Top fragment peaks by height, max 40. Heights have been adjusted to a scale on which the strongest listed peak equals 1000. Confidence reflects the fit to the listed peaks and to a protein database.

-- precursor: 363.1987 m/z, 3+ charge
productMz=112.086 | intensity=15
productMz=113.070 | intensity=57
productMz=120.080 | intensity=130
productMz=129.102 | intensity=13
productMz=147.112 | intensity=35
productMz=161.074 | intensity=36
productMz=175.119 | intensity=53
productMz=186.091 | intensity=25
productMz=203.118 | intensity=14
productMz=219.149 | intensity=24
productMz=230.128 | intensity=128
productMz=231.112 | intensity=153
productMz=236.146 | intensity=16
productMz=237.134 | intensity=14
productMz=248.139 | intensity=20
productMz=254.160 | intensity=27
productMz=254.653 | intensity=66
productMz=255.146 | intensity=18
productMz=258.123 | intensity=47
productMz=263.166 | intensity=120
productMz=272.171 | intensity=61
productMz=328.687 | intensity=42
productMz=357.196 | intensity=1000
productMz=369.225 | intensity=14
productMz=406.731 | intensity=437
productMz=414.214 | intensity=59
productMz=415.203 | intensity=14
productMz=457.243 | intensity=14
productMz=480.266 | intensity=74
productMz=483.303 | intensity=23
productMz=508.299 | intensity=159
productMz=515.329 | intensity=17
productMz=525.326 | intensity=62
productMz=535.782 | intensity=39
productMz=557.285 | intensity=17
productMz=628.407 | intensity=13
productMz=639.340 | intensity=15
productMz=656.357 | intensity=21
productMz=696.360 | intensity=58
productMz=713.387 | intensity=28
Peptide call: QFVGMPRPR (confidence 0.99)
Mods: none
Chemical formula: C48H78N16O11S
Theoretical neutral mass: 1086.5757 Da
Mass error: -1.3 ppm
Matched intensity: 79%
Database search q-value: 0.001
Measured neutral mass: 1086.574 Da
Order not shown by the fragments: P6-R7
Fragment ions: 112.086 is immonium R-NH3; 120.080 is immonium F; 175.119 is y1; 248.139 is a2; 254.160 is y2-H2O; 254.653 is y4-NH3++; 255.146 is y2-NH3; 258.123 is b2-H2O; 263.166 is y4++; 272.171 is y2; 328.687 is y5++; 357.196 is y6++; 406.731 is y7++; 414.214 is b4-H2O; 457.243 is b8++; 480.266 is y8++; 508.299 is y4-NH3; 525.326 is y4; 639.340 is y5-NH3; 696.360 is y6-NH3; 713.387 is y6

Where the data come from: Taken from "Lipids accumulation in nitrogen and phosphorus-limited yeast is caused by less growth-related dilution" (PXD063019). Species listed for the study: Yarrowia lipolytica and Rhodotorula toruloides. Experimental condition: strain: IFO0880; material: cells; method: label-free data-dependent acquisition, Orbitrap Fusion Lumos. The sample was digested using trypsin. Fragment ions were generated by HCD.